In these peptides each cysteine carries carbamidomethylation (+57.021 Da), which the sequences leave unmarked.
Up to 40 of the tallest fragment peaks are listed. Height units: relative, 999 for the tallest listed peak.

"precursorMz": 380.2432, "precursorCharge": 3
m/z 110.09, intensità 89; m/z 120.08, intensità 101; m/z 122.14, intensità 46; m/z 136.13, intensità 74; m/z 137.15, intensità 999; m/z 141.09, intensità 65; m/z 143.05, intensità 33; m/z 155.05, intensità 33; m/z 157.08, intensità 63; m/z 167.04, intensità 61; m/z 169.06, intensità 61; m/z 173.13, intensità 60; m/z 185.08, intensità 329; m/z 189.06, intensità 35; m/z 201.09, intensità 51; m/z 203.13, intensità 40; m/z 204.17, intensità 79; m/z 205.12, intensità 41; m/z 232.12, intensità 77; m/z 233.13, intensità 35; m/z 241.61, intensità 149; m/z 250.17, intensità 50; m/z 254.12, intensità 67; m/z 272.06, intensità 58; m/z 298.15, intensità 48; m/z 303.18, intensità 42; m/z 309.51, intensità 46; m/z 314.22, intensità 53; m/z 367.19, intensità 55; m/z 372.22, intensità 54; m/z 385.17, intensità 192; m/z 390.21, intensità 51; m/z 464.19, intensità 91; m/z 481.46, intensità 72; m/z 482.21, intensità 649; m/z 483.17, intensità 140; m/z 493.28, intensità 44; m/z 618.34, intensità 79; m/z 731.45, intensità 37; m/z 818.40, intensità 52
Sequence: K[+8.0142]LASLK[+8.0142]PAER[+10.0083] [very high, 99%]
PTMs: a heavy SILAC label on K1, a heavy SILAC label on K6 and a heavy SILAC label on R10
Formula: C31[13C]18H89N7[15N]8O14
Theoretical neutral mass: 1137.7080 Da
Share of listed intensity explained: 48%
Organism: Homo sapiens
Precursor neutral mass: 1137.708 Da
Ion assignments: y1-H2O 167.04; y1 185.08; b2-H2O 232.12; y4^2 241.61; b2 250.17; b3-H2O 303.18; y2 314.22; y3-H2O 367.19; y3 385.17; b4-H2O 390.21; y4-H2O 464.19; y4 482.21; y4 isotope 483.17; y5 618.34; y6 731.45; y7 818.40

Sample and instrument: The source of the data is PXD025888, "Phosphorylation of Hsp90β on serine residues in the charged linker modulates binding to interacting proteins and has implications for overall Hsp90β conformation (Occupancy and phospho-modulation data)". Sample source (organism): Homo sapiens. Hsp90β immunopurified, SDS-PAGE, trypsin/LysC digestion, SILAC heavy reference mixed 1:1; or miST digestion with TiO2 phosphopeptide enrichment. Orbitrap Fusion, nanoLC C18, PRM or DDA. Spectra were acquired on Orbitrap Fusion. Fragments were measured at unit resolution, so match them within 0.5 m/z.